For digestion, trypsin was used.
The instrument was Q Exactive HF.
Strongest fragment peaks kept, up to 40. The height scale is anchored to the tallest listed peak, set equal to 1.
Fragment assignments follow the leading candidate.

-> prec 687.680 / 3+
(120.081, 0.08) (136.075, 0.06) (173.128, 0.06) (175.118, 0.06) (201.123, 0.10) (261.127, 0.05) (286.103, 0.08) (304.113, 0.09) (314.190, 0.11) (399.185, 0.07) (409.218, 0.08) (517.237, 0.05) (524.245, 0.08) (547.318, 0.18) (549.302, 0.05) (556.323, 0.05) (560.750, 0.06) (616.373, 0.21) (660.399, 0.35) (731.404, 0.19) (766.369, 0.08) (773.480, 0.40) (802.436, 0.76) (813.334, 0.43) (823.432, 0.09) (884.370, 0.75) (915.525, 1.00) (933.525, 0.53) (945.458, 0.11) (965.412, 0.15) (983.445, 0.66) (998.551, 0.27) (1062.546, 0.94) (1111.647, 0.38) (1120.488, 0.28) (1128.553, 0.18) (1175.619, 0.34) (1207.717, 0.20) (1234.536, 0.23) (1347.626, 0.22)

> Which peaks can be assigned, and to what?
| m/z | ion |
|---|---|
| 175.118 | y1 |
| 409.218 | y3 |
| 524.245 | y4 |
| 813.334 | y7 |
| 884.370 | y8 |
| 983.445 | y9 |
| 1120.488 | y10 |
| 560.750 | y10²⁺ |
| 1234.536 | y11 |
| 1347.626 | y12 |
| 766.369 | y14²⁺ |
| 304.113 | b3 |
| 286.103 | b3-H2O |
| 399.185 | b4-H2O |
| 136.075 | immonium Y |

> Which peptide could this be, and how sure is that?
* SDTILAILNHVASSDDYAR 0.99
Likely interfering peptide: TVLM(+15.99)LADQLLSR/2 at m/z 688.38, with b2 201.123, y5 616.373, y6 731.404, y7 802.436, y8 915.525